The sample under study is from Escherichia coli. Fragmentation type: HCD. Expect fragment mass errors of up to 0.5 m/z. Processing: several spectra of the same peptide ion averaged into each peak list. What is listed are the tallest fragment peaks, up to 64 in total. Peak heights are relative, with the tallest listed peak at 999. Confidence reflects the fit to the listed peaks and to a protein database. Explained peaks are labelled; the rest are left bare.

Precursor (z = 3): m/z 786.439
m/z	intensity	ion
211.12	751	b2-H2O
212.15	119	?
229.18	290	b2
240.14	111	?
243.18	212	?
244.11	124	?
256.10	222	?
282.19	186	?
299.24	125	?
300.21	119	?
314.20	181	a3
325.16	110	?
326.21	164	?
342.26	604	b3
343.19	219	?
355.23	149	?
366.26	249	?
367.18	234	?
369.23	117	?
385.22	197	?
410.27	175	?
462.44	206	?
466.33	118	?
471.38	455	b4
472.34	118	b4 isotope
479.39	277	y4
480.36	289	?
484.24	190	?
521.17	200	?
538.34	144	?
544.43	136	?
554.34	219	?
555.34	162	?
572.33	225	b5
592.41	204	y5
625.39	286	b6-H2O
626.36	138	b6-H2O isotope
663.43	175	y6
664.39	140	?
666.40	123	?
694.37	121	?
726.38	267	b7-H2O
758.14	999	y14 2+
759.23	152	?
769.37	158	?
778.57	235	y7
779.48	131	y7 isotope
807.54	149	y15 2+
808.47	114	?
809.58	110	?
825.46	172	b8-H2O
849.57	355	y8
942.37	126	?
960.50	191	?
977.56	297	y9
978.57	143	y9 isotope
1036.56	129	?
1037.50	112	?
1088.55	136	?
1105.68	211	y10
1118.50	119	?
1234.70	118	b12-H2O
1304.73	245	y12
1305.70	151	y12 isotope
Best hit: (ac)-SVIETATVPLAQQQADALL(+6)NVK, probability 99%
PTMs: acetylation on the N-terminus and a heavy SILAC label on L19
Matched intensity: 54%
Bonds covered: 14 of 21
Organism: Escherichia coli